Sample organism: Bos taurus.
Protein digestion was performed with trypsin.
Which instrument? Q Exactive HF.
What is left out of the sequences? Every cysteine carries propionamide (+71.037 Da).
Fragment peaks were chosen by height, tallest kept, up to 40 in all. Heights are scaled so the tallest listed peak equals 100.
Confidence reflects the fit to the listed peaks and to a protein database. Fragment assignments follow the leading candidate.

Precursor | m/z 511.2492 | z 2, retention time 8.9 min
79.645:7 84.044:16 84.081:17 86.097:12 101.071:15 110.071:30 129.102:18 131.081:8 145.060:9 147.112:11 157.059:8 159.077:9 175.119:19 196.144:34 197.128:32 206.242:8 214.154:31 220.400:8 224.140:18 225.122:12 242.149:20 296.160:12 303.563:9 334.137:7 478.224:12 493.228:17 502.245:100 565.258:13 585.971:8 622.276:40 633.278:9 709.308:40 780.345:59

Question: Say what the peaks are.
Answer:
mz,ion
502.245,parent-H2O++
780.345,y8+
709.308,y7+
622.276,y6+
214.154,a2+
242.149,b2+
175.119,y1+
224.140,b2-H2O+
84.044,E-H2O immonium
101.071,a1+
565.258,y5+
296.160,b3-NH3+
86.097,L/I immonium
225.122,b2-NH3+
478.224,y4+
159.077,internal AS
145.060,internal SG
131.081,internal AS-CO

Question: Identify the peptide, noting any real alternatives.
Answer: QLASGSSSER, 0.99

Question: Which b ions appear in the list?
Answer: b2.